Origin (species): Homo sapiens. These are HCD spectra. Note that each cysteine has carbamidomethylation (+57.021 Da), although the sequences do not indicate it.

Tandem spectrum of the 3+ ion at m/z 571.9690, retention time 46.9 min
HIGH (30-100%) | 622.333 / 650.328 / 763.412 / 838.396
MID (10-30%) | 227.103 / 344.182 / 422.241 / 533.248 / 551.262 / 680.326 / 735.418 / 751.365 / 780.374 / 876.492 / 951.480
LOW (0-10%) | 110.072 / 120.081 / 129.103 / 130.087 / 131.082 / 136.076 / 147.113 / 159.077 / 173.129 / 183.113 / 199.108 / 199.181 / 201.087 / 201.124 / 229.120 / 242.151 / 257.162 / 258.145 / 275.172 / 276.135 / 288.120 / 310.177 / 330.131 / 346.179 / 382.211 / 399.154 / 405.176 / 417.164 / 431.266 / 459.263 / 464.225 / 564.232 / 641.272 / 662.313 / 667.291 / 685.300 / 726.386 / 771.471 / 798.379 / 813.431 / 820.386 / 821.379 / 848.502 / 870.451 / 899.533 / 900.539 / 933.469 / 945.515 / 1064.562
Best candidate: RSYGSVLLSAEEFQK
Probability: 0.99
Monoisotopic mass: 1712.8733 Da; Precursor error: +6.9 ppm; Intensity explained: 81%; Backbone bonds with an ion: 10 of 14; Organism: Homo sapiens; Neutral mass: 1712.885 Da; Order taken from the database: R1-G4
Peak annotations:
| m/z | ion |
|---|---|
| 650.328 | b(6) |
| 763.412 | b(7) |
| 838.396 | y(7) |
| 622.333 | a(6) |
| 751.365 | y(6) |
| 551.262 | b(5) |
| 735.418 | a(7) |
| 951.480 | y(8) |
| 680.326 | y(5) |
| 422.241 | y(3) |
| 876.492 | b(8) |
| 533.248 | b(5)-H2O |
| 276.135 | b(5)++ |
| 173.129 | internal-LS-CO |
| 120.081 | imm(F) |
| 275.172 | y(2) |
| 258.145 | y(2)-NH3 |
| 147.113 | y(1) |
| 257.162 | y(2)-H2O |
| 201.124 | internal-LS |
| 382.211 | b(7)++ |
| 159.077 | internal-SA |
| 129.103 | y(1)-H2O |
| 848.502 | a(8) |
| 933.469 | y(8)-H2O |
| 821.379 | y(7)-NH3 |
| 136.076 | imm(Y) |
| 131.082 | internal-SA-CO |
| 417.164 | internal-SAEE |
| 130.087 | y(1)-NH3 |
| 820.386 | y(7)-H2O |
| 662.313 | y(5)-H2O |
| 288.120 | internal-SAE |
| 945.515 | b(9)-H2O |
| 183.113 | internal-LS-H2O |
| 201.087 | internal-AE |
| 330.131 | internal-AEE |
| 405.176 | internal-EFQ |
| 1064.562 | y(9) |
| 464.225 | b(4) |